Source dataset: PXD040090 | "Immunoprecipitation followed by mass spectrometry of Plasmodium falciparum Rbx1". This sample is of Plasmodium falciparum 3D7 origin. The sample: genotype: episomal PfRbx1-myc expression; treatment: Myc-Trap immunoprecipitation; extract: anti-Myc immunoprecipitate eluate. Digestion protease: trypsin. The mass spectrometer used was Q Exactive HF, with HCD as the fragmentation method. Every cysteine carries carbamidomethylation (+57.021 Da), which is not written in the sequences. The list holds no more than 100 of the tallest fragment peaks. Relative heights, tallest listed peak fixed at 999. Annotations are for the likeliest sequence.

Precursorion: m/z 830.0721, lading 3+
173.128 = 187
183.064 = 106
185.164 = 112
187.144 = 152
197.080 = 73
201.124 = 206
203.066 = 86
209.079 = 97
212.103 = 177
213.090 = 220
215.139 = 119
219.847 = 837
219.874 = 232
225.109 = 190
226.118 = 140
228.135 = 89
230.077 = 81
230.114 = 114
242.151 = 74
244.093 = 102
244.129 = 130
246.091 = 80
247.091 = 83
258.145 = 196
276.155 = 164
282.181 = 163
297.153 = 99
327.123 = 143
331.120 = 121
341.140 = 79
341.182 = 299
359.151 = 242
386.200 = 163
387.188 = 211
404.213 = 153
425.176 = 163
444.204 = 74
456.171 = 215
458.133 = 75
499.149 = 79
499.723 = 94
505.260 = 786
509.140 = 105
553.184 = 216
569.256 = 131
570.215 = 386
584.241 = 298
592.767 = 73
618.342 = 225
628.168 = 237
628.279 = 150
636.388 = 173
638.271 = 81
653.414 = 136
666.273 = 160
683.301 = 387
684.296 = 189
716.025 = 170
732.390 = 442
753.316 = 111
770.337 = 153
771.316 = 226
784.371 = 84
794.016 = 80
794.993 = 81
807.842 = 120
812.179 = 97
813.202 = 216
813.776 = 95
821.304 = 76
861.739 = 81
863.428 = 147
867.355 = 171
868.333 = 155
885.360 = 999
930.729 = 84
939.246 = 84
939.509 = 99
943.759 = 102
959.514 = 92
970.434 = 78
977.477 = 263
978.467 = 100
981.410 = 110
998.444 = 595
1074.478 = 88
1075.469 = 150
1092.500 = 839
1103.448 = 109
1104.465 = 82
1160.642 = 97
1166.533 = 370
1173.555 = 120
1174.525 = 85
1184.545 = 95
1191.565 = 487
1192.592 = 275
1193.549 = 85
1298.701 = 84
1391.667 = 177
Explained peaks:
- 885.360: b8
- 1092.500: y9
- 505.260: y4
- 998.444: b9
- 1191.565: y10
- 732.390: y6
- 683.301: b6
- 570.215: b5
- 1166.533: b11-H2O
- 977.477: y8
- 618.342: y5
- 553.184: b5-NH3
- 456.171: internal-PDDQ
- 387.188: y3-NH3
- 201.124: internal-IS
- 258.145: y2-H2O
- 173.128: internal-IS-CO
- 1391.667: y12
- 212.103: b2
- 867.355: b8-H2O
- 276.155: y2
- 386.200: y3-H2O
- 666.273: b6-NH3
- 868.333: b8-NH3
- 770.337: b7
- 404.213: y3
- 187.144: internal-IT-CO
- 1075.469: y9-NH3
- 863.428: y7
- 569.256: internal-PDDQI
- 244.129: y4-H2O 2+
- 1173.555: y10-H2O
- 215.139: internal-IT
- 230.114: internal-TQ
- 981.410: b9-NH3
- 244.093: internal-DQ
- 1184.545: b11
- 228.135: internal-NI
- 1074.478: y9-H2O
- 203.066: internal-SD
- 1174.525: y10-NH3
- 230.077: internal-DN
- 246.091: internal-NM
- 242.151: internal-QI
Sequence: NPDDQISDLVSLVDNMNITQEK
Reliability: 0.99
Elemental formula: C103H170N28O41S
Theoretical neutral mass: 2487.1799 Da
Explained intensity: 57%
Bond coverage: 17 of 21
Protein: Pfmc-2TM Maurer's cleft two transmembrane protein (PF3D7_0701600, A0A5K1K8N5)
Protein positions: 76-97
Protein's organism: Plasmodium falciparum
Precursor neutral mass: 2487.194 Da